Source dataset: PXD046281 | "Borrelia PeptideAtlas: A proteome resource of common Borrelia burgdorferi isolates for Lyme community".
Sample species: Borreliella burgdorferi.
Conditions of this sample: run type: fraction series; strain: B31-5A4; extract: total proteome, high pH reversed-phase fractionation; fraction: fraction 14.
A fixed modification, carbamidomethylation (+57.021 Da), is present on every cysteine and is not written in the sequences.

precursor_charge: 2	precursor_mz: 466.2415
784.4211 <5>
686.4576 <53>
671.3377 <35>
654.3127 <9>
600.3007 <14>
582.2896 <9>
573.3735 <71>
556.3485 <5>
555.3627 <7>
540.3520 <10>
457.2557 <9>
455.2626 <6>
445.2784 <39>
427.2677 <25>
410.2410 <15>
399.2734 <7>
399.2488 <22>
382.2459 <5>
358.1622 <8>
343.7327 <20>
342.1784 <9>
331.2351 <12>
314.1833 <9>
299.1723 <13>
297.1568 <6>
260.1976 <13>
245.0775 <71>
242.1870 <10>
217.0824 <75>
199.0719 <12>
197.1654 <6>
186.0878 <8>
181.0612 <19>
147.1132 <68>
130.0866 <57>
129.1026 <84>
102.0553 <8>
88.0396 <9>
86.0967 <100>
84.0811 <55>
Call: (+42.01)-SN(+0.98)IENAIK (0.99)
Modified residues: acetylation on the N-terminus and deamidation on N2 | Elemental formula: C39H66N10O16 | Theoretical neutral mass: 930.4658 Da | Precursor mass error: +2.8 ppm | Share of listed intensity explained: 64% | Backbone bonds with an ion: 6 of 7 | Precursor neutral mass: 930.468 Da | Residues the ladder does not order: S1-N2
Labelled peaks:
147.1132,y1
260.1976,y2
331.2351,y3
445.2784,y4
245.0775,b2
358.1622,b3
129.1026,y1-18
130.0866,y1-17
242.1870,y2-18
427.2677,y4-18
784.4211,y7-18
102.0553,a1
217.0824,a2
186.0878,int NA
299.1723,int NAI
84.0811,imm. K-17
86.0967,imm. L/I